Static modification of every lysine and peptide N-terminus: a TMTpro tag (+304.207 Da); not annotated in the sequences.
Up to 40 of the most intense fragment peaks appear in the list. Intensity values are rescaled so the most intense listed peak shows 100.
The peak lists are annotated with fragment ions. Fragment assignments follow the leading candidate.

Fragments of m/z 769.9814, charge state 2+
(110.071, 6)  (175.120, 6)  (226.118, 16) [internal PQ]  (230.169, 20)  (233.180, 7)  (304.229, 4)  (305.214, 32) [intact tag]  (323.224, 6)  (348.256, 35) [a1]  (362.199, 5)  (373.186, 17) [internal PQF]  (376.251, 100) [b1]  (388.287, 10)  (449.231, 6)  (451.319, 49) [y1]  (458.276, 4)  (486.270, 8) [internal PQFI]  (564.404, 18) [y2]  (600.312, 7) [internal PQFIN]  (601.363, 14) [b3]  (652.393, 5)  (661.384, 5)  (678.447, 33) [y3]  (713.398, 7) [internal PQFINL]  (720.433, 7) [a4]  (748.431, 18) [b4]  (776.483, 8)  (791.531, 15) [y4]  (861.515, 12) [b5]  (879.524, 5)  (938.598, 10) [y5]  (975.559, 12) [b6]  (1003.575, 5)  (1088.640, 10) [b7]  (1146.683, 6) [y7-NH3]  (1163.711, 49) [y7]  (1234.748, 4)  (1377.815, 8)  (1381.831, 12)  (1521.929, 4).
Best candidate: APQFINLK
Match probability: 99%
Modifications: only the fixed ones
Monoisotopic mass: 1537.9477 Da
Intensity explained: 79%
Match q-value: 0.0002
Species: Mus musculus
Order not shown by the fragments: P2-Q3

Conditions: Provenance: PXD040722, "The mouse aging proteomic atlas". Sampled organism(s): Mus musculus. Recorded for this sample: strain: C57BL/6J; genotype: wild type; mixed in run: ages 6, 15, 24 and 30 months. Enzyme used for proteolysis: trypsin. The peptides were measured on Orbitrap Fusion Lumos.